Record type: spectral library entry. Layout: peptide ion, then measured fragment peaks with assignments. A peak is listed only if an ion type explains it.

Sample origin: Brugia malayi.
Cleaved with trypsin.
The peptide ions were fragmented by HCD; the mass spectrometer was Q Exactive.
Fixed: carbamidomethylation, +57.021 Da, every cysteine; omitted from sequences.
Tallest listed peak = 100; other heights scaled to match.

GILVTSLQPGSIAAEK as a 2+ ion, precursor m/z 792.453
101.071: 9 <immonium Q>
129.102: 16 <y1-18>
130.086: 10 <y1-17>
143.118: 46 <a2>
147.113: 18 <y1>
155.081: 14 <PG internal>
171.113: 44 <b2>
173.128: 17 <VT-28 internal>
185.165: 17 <LV-28 internal>
201.123: 19 <VT internal>
213.159: 9 <LV internal>
224.103: 16 <PGS-18 internal>
242.113: 19 <PGS internal>
242.149: 6 <LQ internal>
258.144: 13 <y2-18>
272.160: 8 <SIA internal>
276.155: 6 <y2>
284.196: 53 <b3>
314.207: 6 <LVT internal>
329.180: 5 <y3-18>
347.192: 11 <y3>
355.197: 8 <PGSI internal>
355.269: 5 <a4>
383.265: 8 <b4>
418.229: 21 <y4>
426.236: 8 <SLQP internal>
484.313: 6 <b5>
497.271: 5 <PGSIAA internal>
553.333: 5 <b6-18>
666.416: 6 <b7-18>
684.429: 6 <b7>
772.419: 100 <y8>
812.487: 6 <b8>
883.452: 17 <y9-17>
900.477: 19 <y9>
1013.564: 9 <y10>
1100.594: 20 <y11>
1201.641: 32 <y12>
1300.712: 6 <y13>
Estimated confidence: high

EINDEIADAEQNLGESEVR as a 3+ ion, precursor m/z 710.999
101.071: 11 <immonium Q>
102.055: 23 <a1>
158.092: 10 <y1-17>
159.076: 13 <AD-28 internal>
175.118: 34 <y1>
187.070: 19 <AD internal>
199.070: 6 <ES-18 internal>
200.138: 9 <IN-28 internal>
201.086: 9 <AE internal>
215.138: 42 <a2>
217.081: 10 <ES internal>
225.122: 11 <b2-18>
228.133: 6 <IN internal>
230.076: 24 <ND internal>
240.096: 8 <EQ-18 internal>
243.107: 7 <QN internal>
243.132: 8 <b2>
245.075: 12 <DE internal>
257.159: 6 <y2-17>
258.107: 10 <EQ internal>
274.186: 32 <y2>
339.164: 12 <b3-18>
359.117: 20 <NDE internal>
454.191: 22 <b4-18>
472.202: 9 <b4>
490.259: 26 <y4>
507.250: 6 <y9-18^2>
583.232: 13 <b5-18>
601.244: 12 <b5>
619.300: 12 <y5>
676.322: 100 <y6>
696.318: 6 <b6-18>
714.326: 10 <b6>
789.406: 19 <y7>
900.390: 8 <b8>
903.448: 22 <y8>
971.428: 5 <b9>
1014.482: 7 <y9-17>
1031.506: 8 <y9>
Estimated confidence: high

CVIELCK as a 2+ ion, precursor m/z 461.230
101.107: 1 <immonium K>
102.055: 2 <immonium E>
129.102: 19 <y1-18>
130.086: 12 <y1-17>
133.043: 40 <a1>
147.112: 13 <y1>
185.164: 5 <VI-28 internal>
213.159: 3 <VI internal>
215.138: 17 <IE-28 internal>
225.123: 2 <IE-18 internal>
232.111: 100 <a2>
242.095: 2 <b2-18>
243.133: 20 <IE internal>
246.126: 2 <LC-28 internal>
260.105: 17 <b2>
274.121: 5 <LC internal>
289.132: 8 <y2-18>
290.116: 7 <y2-17>
307.142: 37 <y2>
356.217: 4 <IEL internal>
373.189: 4 <b3>
385.153: 2 <ELC-18 internal>
403.162: 3 <ELC internal>
420.226: 16 <y3>
452.224: 5 <precursor-18^2>
484.220: 2 <b4-18>
502.231: 1 <b4>
516.247: 1 <IELC internal>
531.257: 7 <y4-18>
549.268: 15 <y4>
662.352: 44 <y5>
761.421: 4 <y6>
Estimated confidence: high